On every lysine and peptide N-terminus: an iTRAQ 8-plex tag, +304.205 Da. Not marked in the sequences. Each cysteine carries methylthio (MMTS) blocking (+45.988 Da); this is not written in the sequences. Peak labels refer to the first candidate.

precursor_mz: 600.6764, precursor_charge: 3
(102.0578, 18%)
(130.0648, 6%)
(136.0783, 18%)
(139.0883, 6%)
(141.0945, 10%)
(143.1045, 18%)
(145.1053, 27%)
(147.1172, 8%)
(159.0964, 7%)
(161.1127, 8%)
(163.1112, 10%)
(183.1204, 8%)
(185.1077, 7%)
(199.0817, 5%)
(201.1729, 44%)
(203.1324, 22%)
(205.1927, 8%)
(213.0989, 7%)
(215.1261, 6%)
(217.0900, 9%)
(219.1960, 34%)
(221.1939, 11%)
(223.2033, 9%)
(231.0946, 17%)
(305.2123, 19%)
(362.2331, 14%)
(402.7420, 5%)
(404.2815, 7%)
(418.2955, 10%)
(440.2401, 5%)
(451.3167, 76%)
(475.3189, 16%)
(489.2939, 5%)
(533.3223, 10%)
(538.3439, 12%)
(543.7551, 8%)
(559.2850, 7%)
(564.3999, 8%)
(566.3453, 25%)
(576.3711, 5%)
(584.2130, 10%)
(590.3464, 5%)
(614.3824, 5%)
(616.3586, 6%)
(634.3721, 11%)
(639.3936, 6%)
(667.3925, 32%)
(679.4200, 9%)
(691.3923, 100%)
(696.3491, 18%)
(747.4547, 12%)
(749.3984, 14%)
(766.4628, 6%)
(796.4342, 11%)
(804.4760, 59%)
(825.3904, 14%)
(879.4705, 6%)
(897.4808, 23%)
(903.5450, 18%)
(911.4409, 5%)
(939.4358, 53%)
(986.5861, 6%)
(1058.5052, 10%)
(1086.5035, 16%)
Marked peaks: y1 451.3167; y2 566.3453; y3 667.3925; y4 796.4342; y5 897.4808; b1 362.2331; b2 475.3189; b3 576.3711; b4 691.3923; b5 804.4760; b6 903.5450; y5-H2O 879.4705; y5-H2O^2 440.2401; b7-H2O 986.5861; cleaved tag 305.2123
Putative peptide: GLTDLVTETDK (0.99)
Mods: only the fixed ones; Matched intensity: 41%; Bonds covered: 10 of 10; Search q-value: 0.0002; Precursor neutral mass: 1799.007 Da; Residues whose order the peaks leave open: none

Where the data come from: Organisms in this study: Lupinus albus and Lupinus mutabilis. Digestion: trypsin. Spectra from Q Exactive.